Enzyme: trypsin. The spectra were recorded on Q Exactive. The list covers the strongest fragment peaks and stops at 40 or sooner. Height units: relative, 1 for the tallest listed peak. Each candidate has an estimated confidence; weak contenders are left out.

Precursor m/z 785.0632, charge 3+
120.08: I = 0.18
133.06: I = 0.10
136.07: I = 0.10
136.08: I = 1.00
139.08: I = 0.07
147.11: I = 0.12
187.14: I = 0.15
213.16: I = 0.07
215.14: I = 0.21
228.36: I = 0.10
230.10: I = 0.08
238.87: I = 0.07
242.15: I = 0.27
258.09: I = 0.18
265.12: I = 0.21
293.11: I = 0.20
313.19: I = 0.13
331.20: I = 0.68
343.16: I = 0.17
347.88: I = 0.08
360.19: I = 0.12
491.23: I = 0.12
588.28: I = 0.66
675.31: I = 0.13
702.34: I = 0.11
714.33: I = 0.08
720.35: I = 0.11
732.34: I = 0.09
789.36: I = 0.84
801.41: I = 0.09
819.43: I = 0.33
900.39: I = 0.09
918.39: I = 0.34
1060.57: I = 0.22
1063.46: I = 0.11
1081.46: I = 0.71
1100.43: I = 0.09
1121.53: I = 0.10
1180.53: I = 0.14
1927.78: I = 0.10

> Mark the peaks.
136.08: Imm-Y
147.11: y1
187.14: a2
213.16: int. VL
215.14: b2
230.10: int. PC(cam)-CO
242.15: int. LQ
258.09: int. PC(cam)
265.12: int. TY
293.11: int. YE
313.19: y3-H2O
331.20: y3
343.16: int. VDQ
360.19: b3-H2O
491.23: y4
588.28: y5
675.31: y6
702.34: b6-H2O
714.33: y7-H2O
720.35: b6
732.34: y7
789.36: y8
801.41: b7-H2O
819.43: b7
900.39: y9-H2O
918.39: y9
1060.57: b9
1063.46: y10-H2O
1081.46: y10
1180.53: y11

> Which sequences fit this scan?
LTYVDQVLQLVYEGGSPC(cam)PSK
Probability: 99%
Close rivals: none in contention

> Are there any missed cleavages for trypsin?
No missed sites.

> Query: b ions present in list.
b2, b6, b7 and b9.